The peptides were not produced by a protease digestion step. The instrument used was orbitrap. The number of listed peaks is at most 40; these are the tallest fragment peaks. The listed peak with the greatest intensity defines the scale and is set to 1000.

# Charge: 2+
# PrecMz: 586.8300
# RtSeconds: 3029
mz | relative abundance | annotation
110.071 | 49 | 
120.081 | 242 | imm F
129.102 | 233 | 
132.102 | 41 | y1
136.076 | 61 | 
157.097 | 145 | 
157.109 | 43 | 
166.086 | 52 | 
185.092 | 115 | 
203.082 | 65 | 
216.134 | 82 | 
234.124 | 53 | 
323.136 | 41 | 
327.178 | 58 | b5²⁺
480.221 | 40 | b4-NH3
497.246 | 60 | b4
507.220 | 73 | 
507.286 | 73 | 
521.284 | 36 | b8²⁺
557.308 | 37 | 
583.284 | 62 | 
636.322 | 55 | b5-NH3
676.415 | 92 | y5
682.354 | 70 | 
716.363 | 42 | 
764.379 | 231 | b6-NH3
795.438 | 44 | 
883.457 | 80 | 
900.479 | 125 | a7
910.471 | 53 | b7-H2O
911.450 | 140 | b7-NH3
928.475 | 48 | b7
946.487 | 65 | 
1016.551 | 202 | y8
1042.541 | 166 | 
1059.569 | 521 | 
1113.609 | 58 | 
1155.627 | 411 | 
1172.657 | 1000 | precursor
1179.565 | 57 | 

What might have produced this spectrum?
RPQDRQFIL (99%)

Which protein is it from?
T cell receptor beta variable 30 (TRBV30, A0A0K0K1B3), residues 85 to 93.

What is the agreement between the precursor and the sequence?
The theoretical value, m/z 586.8304, yields a relative error of -0.6 ppm.

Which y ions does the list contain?
y1, y5 and y8.